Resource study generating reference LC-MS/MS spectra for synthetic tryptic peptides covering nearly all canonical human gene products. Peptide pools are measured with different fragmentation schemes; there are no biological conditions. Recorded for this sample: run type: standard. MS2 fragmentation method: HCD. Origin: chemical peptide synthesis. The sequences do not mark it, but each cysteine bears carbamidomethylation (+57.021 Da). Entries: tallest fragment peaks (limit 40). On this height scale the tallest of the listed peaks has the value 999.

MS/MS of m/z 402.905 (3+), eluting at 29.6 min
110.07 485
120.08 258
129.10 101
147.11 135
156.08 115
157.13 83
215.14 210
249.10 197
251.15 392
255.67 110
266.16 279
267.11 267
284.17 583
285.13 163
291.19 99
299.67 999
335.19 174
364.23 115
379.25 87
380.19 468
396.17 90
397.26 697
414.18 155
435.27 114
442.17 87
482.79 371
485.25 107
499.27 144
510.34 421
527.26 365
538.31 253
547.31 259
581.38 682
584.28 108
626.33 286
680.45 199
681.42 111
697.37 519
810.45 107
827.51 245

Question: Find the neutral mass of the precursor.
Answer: Taking the proton mass 1.00728 off the m/z and then multiplying by 3 gives 1205.693 Da.

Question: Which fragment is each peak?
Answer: 110.07 (imm H), 120.08 (imm F), 129.10 (y1-18), 147.11 (y1), 215.14 (a2), 249.10 (EH-18 internal), 251.15 (LH internal), 255.67 (y4^2), 266.16 (y2-18), 267.11 (EH internal), 284.17 (y2), 285.13 (HF internal), 291.19 (y5^2), 364.23 (ILH internal), 379.25 (y3-18), 380.19 (b3), 396.17 (EHF-18 internal), 397.26 (y3), 414.18 (EHF internal), 435.27 (AILH internal), 482.79 (y8^2), 499.27 (a4), 510.34 (y4), 527.26 (b4), 538.31 (y9-18^2), 547.31 (y9^2), 581.38 (y5), 626.33 (b5), 680.45 (y6), 697.37 (b6), 810.45 (b7), 827.51 (y7)

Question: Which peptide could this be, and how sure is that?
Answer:
#1 LEHFVAILHK (high)

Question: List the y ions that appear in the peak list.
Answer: y1, y2, y3, y4, y5, y6, y7, y8 and y9.

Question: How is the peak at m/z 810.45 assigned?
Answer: The peak at m/z 810.45 is the ion b7, which here means the first 7 residues (LEHFVAI), charge 1+.

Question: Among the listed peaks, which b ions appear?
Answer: b3, b4, b5, b6 and b7.